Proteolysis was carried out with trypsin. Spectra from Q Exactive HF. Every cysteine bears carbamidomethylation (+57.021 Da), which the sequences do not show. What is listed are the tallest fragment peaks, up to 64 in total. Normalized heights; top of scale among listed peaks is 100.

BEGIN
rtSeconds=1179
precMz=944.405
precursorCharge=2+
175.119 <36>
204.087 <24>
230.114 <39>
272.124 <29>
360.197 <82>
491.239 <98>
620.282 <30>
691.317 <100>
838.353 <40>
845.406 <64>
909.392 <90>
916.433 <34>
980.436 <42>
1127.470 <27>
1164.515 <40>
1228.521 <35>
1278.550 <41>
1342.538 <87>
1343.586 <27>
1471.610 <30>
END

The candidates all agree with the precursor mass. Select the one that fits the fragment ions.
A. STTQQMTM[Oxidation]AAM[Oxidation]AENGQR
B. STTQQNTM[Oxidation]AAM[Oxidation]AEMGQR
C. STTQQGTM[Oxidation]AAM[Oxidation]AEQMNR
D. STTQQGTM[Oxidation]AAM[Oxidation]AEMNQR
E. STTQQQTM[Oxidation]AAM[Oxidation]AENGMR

Selected: B, STTQQNTM[Oxidation]AAM[Oxidation]AEMGQR. How many b and y ions match? 3 for A, 11 for B, 2 for C, 3 for D and 2 for E.

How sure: near certain
Interpreted peaks: 175.12 = y1, 360.20 = y3, 491.24 = y4, 620.28 = y5, 691.32 = y6, 838.35 = y7, 909.39 = y8, 980.44 = y9, 1127.47 = y10, 1228.52 = y11, 1342.54 = y12, 916.43 = y9-CH4SO, 1164.52 = y11-CH4SO, 1278.55 = y12-CH4SO, 272.12 = b3-H2O, 230.11 = int TQ